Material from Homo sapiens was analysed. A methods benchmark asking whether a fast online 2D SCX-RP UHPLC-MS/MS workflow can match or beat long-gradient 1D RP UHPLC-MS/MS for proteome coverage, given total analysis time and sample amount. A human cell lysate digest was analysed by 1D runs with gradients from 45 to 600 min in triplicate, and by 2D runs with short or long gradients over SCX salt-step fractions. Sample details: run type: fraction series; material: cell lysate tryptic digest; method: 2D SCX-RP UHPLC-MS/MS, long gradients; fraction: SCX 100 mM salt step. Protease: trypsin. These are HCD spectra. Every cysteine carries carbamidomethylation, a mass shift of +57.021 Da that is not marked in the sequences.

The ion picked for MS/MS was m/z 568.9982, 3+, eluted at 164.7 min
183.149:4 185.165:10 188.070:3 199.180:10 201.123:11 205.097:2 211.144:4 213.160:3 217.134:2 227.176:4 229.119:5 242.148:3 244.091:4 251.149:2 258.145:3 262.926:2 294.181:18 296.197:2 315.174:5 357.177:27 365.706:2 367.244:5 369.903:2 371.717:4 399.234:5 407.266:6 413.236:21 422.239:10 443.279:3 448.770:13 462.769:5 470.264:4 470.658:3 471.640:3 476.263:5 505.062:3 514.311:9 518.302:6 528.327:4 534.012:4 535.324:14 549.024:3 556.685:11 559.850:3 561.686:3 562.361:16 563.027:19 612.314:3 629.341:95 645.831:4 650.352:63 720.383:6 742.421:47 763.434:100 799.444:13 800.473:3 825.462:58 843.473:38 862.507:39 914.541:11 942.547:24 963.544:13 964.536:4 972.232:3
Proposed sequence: RPLFDLTVIDQLFK
Conf.: confident, 99%
Other candidates: none found
Formula: C81H129N19O21
Calculated mass: 1703.9610 Da
Precursor error: +6.9 ppm
Matched intensity: 80%
Source protein: Centrosomal protein of 85 kDa-like (CEP85L, Q5SZL2)
Species: Homo sapiens
Peak assignments:
183.149 4 int(PL-CO)
185.165 10 int(VI-CO)
188.070 3 none
199.180 10 none
201.123 11 int(TV)
205.097 2 none
211.144 4 int(PL)
213.160 3 int(VI)
217.134 2 none
227.176 4 none
229.119 5 int(DL)
242.148 3 int(QL)
244.091 4 int(DQ)
251.149 2 none
258.145 3 none
262.926 2 none
294.181 18 y2
296.197 2 none
315.174 5 b5++
357.177 27 int(IDQ)
365.706 2 none
367.244 5 b3
369.903 2 none
371.717 4 b6++
399.234 5 none
407.266 6 y3
413.236 21 b7-H2O++
422.239 10 b7++
443.279 3 none
448.770 13 none
462.769 5 b8-H2O++
470.264 4 int(IDQL)
470.658 3 none
471.640 3 none
476.263 5 none
505.062 3 none
514.311 9 b4
518.302 6 y4-NH3
528.327 4 none
534.012 4 none
535.324 14 y4
549.024 3 none
556.685 11 none
559.850 3 none
561.686 3 none
562.361 16 none
563.027 19 none
612.314 3 b5-NH3
629.341 95 b5
645.831 4 none
650.352 63 y5
720.383 6 none
742.421 47 b6
763.434 100 y6
799.444 13 none
800.473 3 none
825.462 58 b7-H2O
843.473 38 b7
862.507 39 y7
914.541 11 a8
942.547 24 b8
963.544 13 y8
964.536 4 none
972.232 3 none